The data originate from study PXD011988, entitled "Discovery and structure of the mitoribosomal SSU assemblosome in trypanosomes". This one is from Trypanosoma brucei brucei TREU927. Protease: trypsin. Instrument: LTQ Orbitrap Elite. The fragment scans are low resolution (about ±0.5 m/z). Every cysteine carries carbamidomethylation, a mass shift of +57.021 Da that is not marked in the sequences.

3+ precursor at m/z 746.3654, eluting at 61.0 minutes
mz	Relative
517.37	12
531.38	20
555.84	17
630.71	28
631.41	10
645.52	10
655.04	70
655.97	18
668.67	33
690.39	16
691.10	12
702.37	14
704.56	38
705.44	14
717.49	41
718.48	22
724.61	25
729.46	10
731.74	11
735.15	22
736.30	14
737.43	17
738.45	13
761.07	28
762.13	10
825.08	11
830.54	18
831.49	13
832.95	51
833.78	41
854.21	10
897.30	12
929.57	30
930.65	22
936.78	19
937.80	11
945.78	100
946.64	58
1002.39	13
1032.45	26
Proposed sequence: SFLPKPPQEMDVIWLNER with a potassium ion in place of a proton (+37.956 Da) (unlocalised)
Estimated confidence: highly likely
Species: Trypanosoma brucei
Precursor neutral mass: 2236.074 Da
Annotated peaks: 531.38 [y4+], 655.04 [b11++], 668.67 [y16+++], 704.56 [b12++], 717.49 [y5+], 718.48 [y5+ isotope], 761.07 [b13++], 830.54 [y6+], 832.95 [y13++], 854.21 [b14++], 897.30 [y14++], 929.57 [y7+], 930.65 [y7+ isotope], 945.78 [y15++], 1002.39 [y16++], 1032.45 [b17++]